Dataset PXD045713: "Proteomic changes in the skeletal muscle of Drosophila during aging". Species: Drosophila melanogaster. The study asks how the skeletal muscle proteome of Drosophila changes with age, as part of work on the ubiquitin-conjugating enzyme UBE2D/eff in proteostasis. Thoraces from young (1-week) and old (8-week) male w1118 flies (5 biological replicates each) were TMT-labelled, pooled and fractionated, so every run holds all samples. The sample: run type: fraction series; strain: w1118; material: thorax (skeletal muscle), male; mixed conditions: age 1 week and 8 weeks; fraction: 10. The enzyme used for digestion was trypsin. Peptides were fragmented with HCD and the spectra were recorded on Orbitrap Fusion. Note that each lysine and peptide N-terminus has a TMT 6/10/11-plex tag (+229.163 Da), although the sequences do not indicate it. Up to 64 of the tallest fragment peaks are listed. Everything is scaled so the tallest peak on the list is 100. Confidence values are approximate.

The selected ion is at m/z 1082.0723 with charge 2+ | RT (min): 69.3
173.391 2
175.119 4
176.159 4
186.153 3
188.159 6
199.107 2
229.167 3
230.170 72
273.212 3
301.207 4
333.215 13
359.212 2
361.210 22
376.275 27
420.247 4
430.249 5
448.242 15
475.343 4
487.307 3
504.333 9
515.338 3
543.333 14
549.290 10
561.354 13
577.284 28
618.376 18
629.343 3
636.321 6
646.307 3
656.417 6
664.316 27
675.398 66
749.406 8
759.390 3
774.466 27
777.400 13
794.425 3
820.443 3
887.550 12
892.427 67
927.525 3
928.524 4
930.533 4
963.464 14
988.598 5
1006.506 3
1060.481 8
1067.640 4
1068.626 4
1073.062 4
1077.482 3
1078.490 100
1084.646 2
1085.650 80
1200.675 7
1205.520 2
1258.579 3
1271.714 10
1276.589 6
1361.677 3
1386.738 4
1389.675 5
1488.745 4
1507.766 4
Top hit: MSESLDADPTLVGGGQK [0.99]
Chemical formula: C86[13C]8H157N21[15N]2O32S
Precursor error: +0.3 ppm
From protein: Ras-related protein Rab-3 (Rab3, P25228)
Location: 186-202
Neutral mass: 2162.130 Da
Order not shown by the fragments: none
Labelled peaks: y1 = 376.275; y2 = 504.333; y3 = 561.354; y4 = 618.376; y5 = 675.398; y6 = 774.466; y7 = 887.550; y8 = 988.598; y9 = 1085.650; y9(2+) = 543.333; y10 = 1200.675; y11 = 1271.714; y12 = 1386.738; b1 = 361.210; b2 = 448.242; b3 = 577.284; b4 = 664.316; b5 = 777.400; b6 = 892.427; b7 = 963.464; b8 = 1078.490; b10 = 1276.589; b11 = 1389.675; b12 = 1488.745; y2-NH3 = 487.307; y9-H2O = 1067.640; y9-NH3 = 1068.626; b4-H2O = 646.307; b5-H2O = 759.390; b8-H2O = 1060.481; b10-H2O = 1258.579; a1 = 333.215; a2 = 420.247; a3 = 549.290; a4 = 636.321; a5 = 749.406; a11 = 1361.677; p-H2O(2+) = 1073.062; internal PT = 199.107; tag ion = 230.170